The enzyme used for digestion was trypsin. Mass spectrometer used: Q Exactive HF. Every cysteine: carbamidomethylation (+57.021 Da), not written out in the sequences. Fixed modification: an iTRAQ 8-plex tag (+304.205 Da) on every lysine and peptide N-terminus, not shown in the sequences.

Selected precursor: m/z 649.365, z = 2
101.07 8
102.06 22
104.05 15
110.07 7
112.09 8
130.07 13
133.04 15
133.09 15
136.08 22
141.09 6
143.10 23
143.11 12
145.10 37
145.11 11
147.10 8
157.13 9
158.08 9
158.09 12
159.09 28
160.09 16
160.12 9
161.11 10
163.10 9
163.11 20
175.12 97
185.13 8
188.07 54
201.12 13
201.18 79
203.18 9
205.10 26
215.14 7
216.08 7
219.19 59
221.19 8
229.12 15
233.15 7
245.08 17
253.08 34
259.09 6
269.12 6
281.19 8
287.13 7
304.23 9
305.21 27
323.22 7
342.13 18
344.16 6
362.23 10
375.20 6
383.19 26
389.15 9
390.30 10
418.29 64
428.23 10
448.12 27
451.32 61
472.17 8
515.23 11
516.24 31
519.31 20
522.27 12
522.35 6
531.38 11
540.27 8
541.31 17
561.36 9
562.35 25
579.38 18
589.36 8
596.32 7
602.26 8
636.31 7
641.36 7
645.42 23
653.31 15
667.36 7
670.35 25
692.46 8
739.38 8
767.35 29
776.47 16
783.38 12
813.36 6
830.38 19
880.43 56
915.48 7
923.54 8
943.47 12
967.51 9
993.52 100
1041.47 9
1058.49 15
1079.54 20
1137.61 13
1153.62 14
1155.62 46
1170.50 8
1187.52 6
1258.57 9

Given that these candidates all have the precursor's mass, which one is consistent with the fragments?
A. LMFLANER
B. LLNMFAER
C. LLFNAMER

Choose B, LLNMFAER.

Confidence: 99%
Identified fragments: {"175.12": "y1", "418.29": "b1", "880.43": "y7", "767.35": "y6", "645.42": "b3", "102.06": "imm(E)", "776.47": "b4", "104.05": "imm(M)", "653.31": "y5", "158.09": "y1-NH3", "522.27": "y4", "531.38": "b2", "390.30": "a1", "112.09": "imm(R-NH3)", "923.54": "b5", "287.13": "y2-NH3", "375.20": "y3"}